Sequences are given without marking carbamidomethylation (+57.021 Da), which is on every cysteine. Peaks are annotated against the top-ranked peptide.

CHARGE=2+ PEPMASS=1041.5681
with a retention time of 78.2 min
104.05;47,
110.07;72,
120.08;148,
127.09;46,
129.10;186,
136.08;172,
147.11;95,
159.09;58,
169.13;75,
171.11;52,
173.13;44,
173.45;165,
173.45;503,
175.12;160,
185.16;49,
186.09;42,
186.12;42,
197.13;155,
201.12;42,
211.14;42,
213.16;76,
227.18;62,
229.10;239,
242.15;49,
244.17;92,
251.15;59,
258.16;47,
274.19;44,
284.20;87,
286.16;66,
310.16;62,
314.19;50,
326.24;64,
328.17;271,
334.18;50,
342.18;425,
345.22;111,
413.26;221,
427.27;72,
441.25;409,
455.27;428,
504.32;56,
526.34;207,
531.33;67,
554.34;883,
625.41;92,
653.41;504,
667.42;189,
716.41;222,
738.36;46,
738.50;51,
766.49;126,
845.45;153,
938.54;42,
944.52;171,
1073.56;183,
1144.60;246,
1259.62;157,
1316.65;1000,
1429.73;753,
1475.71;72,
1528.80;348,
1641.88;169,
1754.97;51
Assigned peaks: y13 1316.65; b5 554.34; y14 1429.73; b6 653.41; internal PMIL 455.27; internal PMI 342.18; b4 441.25; y15 1528.80; b3 328.17; y11 1144.60; internal PM 229.10; y7 716.41; a4 413.26; a5 526.34; internal PMILVI 667.42; y10 1073.56; y9 944.52; y16 1641.88; y1 175.12; y12 1259.62; b2 197.13; y8 845.45; b7 766.49; y3 345.22; a6 625.41; internal LV 213.16; a2 169.13; y5 531.33; internal ILV 326.24; b3-18 310.16; internal IL 227.18; internal IG 171.11; a7 738.50; y17 1754.97; internal LV-28 185.16; Imm-M 104.05; y2 274.19; b9 938.54; internal GQ 186.09
Suggested sequence: VPMILVIGDAEVEGQSVAVR
Est. probability: 99%
Formula: C91H156N24O29S; Theoretical neutral mass: 2081.1191 Da; Mass error: +1.2 ppm; Bonds covered: 16 of 19; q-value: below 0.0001; Protein match: Threonine--tRNA ligase (thrS, A0AA86AK85); Taxon: Sulfurospirillum multivorans

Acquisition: Species listed for the study: Sulfurospirillum multivorans and Sulfurospirillum cavolei NBRC 109482. Sample conditions: material: cells; extract: crude extract, short SDS gel cleanup. Enzyme used for proteolysis: trypsin. Fragmentation by HCD; spectra measured on Orbitrap Fusion.